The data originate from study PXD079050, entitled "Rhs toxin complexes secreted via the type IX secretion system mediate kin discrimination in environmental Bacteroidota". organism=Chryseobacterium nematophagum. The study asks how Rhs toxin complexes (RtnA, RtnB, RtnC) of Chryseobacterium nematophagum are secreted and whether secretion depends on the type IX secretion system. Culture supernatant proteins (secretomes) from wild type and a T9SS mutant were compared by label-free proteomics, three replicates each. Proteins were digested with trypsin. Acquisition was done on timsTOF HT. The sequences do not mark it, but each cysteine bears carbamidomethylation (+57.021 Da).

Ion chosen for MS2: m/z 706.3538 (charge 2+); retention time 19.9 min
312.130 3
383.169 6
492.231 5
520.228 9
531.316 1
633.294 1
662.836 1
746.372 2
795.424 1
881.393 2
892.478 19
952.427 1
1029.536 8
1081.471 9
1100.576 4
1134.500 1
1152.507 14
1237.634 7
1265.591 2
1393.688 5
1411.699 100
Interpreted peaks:
b3	312.130
b4	383.169
a5	492.231
b5	520.228
y5	531.316
b12^2	633.294
y12^2	662.836
y7	795.424
b8	881.393
y8	892.478
b9	952.427
y9	1029.536
b10	1081.471
y10	1100.576
b11-18	1134.500
b11	1152.507
y11	1237.634
b12	1265.591
prec	1411.699
Proposed peptides:
1. SSHAHPTYAEAIK (99%)
PTMs: none
Molecular formula: C62H94N18O20
Explained intensity: 97%
Cleavages seen: 11 of 12
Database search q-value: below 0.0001
Taxon: Chryseobacterium nematophagum
Observed mass: 1410.693 Da
Residues the ladder does not order: T7-Y8